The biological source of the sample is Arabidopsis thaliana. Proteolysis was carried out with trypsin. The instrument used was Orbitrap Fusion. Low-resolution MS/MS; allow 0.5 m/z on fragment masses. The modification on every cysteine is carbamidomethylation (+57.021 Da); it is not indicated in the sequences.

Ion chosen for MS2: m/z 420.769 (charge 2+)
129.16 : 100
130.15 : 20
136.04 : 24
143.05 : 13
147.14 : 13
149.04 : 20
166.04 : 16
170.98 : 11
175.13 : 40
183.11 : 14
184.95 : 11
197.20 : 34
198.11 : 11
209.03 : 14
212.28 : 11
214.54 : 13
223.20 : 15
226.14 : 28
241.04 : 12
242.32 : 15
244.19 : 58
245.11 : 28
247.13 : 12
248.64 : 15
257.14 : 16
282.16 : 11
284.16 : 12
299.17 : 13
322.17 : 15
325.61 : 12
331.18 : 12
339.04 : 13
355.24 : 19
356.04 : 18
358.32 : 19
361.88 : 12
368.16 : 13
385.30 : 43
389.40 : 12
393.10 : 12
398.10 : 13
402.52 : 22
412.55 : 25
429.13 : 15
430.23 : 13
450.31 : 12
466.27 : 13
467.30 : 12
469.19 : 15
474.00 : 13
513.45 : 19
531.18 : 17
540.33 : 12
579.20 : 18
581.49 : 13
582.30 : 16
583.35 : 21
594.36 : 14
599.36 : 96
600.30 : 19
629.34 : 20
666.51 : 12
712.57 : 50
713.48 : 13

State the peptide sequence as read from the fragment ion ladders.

In neutral form, the 2+ precursor at m/z 420.769 has a mass of 839.523 Da.

Stepping through the y ions from the C-terminus, beginning from water plus a proton (19.018):
y1 147.14: +128.12 = K/Q
y2 244.19: +97.05 = P
y4 429.13: +184.94 = maybe A + N, or G + K/Q; order not shown
y6 599.36: +170.23 = maybe A + V, or G + L/I; order not shown
y7 712.57: +113.21 = L/I
MH+ exceeds the last y ion by 127.96, corresponding to K/Q

From the N-terminus, the b series, with one proton (1.007) as its origin:
b2 242.32: +241.31 = maybe K/Q + L/I; order not shown
b3 299.17: +56.85 = G

Given the precursor mass, the b ion at 299.17 and the y ion at 429.13 break bonds that are 113.24 apart: L/I

Together the steps give (K/Q)LGL[184.94]P(K/Q), with each open stretch written as its mass. L = Leu or Ile.

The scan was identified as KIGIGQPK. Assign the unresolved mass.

GQ weighs 185.080, for the gap of 184.94.
Its calculated mass is 839.523 Da, and the precursor gives 839.523.

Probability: 99%
What each peak is: y1 +K (147.14) | y2 +P (244.19) | y4 +GQ (429.13) | y6 +GI (599.36) | y7 +I (712.57) | b2 +KI (242.32) | b3 +G (299.17) | y1-H2O (129.16) | b3-NH3 (282.16) | y6+i (600.30) | y7+i (713.48)